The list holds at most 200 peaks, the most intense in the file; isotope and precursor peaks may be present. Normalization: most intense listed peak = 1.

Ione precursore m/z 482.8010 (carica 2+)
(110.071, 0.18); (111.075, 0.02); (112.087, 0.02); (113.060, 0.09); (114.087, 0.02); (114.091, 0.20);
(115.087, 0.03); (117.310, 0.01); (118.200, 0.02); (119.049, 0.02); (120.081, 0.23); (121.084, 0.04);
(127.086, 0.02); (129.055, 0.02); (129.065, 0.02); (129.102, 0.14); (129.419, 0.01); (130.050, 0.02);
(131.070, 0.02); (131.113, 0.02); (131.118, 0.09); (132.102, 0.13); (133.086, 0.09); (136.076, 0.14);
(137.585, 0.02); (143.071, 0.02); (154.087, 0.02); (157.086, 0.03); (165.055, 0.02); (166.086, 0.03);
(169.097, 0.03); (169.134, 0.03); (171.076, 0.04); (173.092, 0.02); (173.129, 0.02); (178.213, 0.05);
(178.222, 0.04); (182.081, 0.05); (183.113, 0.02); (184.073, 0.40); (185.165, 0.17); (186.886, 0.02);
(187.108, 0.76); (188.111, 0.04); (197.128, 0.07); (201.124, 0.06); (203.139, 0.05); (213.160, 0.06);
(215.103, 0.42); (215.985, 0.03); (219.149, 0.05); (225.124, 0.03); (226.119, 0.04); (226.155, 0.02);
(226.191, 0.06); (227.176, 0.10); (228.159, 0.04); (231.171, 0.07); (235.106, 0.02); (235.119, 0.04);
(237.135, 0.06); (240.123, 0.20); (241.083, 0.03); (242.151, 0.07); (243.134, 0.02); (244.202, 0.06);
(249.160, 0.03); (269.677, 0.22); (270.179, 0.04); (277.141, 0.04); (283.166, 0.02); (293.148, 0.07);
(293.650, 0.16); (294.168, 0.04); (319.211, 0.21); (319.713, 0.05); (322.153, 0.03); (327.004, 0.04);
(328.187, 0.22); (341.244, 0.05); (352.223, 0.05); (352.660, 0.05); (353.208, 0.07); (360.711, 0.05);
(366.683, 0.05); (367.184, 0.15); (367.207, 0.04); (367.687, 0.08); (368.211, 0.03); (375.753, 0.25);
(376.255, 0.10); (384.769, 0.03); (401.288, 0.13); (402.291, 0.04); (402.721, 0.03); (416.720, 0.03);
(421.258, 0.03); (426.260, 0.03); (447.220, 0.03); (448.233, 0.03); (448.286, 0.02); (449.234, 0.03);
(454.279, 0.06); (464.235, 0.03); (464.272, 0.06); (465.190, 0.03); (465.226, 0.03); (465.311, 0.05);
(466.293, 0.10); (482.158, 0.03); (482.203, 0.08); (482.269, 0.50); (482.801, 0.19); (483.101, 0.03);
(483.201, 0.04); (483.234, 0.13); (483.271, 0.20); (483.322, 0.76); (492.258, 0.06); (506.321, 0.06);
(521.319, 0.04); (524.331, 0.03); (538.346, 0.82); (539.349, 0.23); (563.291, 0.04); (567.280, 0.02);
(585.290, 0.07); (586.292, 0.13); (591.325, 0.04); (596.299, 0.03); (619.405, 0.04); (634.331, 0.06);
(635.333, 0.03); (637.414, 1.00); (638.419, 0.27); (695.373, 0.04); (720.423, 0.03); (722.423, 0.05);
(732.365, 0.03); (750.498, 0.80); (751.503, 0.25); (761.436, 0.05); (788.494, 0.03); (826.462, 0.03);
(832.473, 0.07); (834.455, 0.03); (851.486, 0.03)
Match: DVLVHRLL
Assignment confidence: tentative
Close rivals: DVIVHRLL - tentative
Mass alone cannot separate the I and L versions.
Observed mass: 963.587 Da
What each peak is, taking the likeliest candidate: 132.102: y1+ +L, 401.288: y3+ +RL, 538.346: y4+ +H, 269.677: y4++, 637.414: y5+ +V, 319.211: y5++, 750.498: y6+ +L, 375.753: y6++, 215.103: b2+ +DV, 328.187: b3+ +L, 360.711: b6++ +VHR, 114.091: y1-H2O+, 227.176: y2-H2O+, 521.319: y4-NH3+, 187.108: a2+, 482.801: prec++, 185.165: internal-VL-CO, 213.160: internal-VL, 237.135: internal-VH, 294.168: internal-HR, 506.321: internal-LVHR, 110.071: H immonium, 112.087: R-NH3 immonium, 111.075: H immonium isotope, 188.111: a2+ isotope, 270.179: y4++ isotope, 319.713: y5++ isotope, 376.255: y6++ isotope, 402.291: y3+ isotope, 539.349: y4+ isotope, 638.419: y5+ isotope, 751.503: y6+ isotope

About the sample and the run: Organism: Homo sapiens. Sample details: extract: HLA-I bound peptides (immunoprecipitation). These peptides were analyzed without prior protease digestion. MS/MS on Orbitrap Fusion Lumos, fragmentation by HCD.